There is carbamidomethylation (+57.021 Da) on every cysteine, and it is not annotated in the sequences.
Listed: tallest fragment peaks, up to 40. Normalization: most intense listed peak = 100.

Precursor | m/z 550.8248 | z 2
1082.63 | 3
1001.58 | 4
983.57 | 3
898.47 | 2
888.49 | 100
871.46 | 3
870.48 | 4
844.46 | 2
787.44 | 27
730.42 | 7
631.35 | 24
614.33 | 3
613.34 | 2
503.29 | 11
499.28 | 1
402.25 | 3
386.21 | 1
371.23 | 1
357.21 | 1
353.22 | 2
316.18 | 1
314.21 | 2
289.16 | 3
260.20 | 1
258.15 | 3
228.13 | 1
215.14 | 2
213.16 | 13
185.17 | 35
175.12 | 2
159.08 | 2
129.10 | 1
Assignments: 888.49 = y8, 185.17 = a2, 787.44 = y7, 631.35 = y5, 213.16 = b2, 503.29 = y4, 730.42 = y6, 1001.58 = y9, 870.48 = y8-H2O, 258.15 = int. TGV, 983.57 = y9-H2O, 871.46 = y8-NH3, 402.25 = y3, 614.33 = y5-NH3, 289.16 = y2, 613.34 = y5-H2O, 353.22 = b4-H2O, 175.12 = y1, 215.14 = int. IT, 314.21 = b3, 159.08 = int. TG, 386.21 = int. TGVQ, 371.23 = b4, 228.13 = int. VQ, 316.18 = y5²⁺
Peptide call: VITGVQTINR, 99%
Elemental formula: C47H85N15O15
Intensity explained: 95%
Bond coverage: 9 of 9
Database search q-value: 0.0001
Organism: Trichoplusia ni
Observed mass: 1099.635 Da

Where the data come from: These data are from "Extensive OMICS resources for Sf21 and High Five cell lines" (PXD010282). Species listed for the study: Spodoptera frugiperda and Trichoplusia ni. The peptides come from proteins digested with trypsin. The software merged each recognised isotope cluster into one peak at charge 1.